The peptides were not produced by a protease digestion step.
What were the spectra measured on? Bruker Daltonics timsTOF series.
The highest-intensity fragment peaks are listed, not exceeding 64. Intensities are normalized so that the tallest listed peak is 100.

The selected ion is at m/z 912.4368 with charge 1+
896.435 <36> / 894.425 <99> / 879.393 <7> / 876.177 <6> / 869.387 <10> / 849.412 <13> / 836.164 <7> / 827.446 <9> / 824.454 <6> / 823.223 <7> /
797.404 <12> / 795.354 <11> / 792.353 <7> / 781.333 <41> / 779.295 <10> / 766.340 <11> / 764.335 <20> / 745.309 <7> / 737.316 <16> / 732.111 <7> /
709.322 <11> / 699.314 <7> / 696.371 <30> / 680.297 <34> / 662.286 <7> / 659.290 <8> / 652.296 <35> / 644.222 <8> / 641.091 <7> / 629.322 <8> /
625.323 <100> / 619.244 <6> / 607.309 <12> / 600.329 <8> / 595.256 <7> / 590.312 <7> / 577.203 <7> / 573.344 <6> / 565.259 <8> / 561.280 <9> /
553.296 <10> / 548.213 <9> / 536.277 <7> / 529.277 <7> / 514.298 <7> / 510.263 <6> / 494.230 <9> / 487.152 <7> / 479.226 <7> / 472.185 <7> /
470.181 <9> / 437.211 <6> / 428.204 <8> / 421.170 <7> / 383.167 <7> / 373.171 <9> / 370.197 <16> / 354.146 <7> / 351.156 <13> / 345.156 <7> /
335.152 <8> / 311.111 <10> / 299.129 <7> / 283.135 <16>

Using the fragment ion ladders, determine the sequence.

With m/z 912.4368 and charge 1+, the precursor has a neutral mass of 911.430 Da.

y series (read from the C-terminus; start 19.018, water plus a proton):
y 370.197: +351.179 = unidentified residues
y 625.323: +255.126 = unidentified residues
y 696.371: +71.048 = A
y 797.404: +101.033 = T
From the final y ion to the full peptide (MH+): 115.03 = D

b series, reading in from the N-terminus, initial value a proton (1.007):
b 680.297: +679.290 = unidentified residues
b 781.333: +101.036 = T
The whole peptide (MH+ - H2O) lies 113.09 above the last b ion, matching L/I

From b 680.297, y 370.197 and the neutral mass: 137.05 = H

What the steps support is DTA(255.126 Da)HTL; they leave the rest open. L is written for L/I.

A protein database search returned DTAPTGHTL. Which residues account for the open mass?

PTG accounts for the 255.126 gap (calc. 255.122).
Calculated mass 911.435 Da; observed 911.430 Da.

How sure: 0.99
Annotated peaks:
  370.197 y3
  494.230 int PTGHT
  510.263 y5-H2O
  607.309 y6-H2O
  625.323 y6
  652.296 a7
  662.286 b7-H2O
  680.297 b7
  696.371 y7
  781.333 b8
  797.404 y8
  894.425 precursor-H2O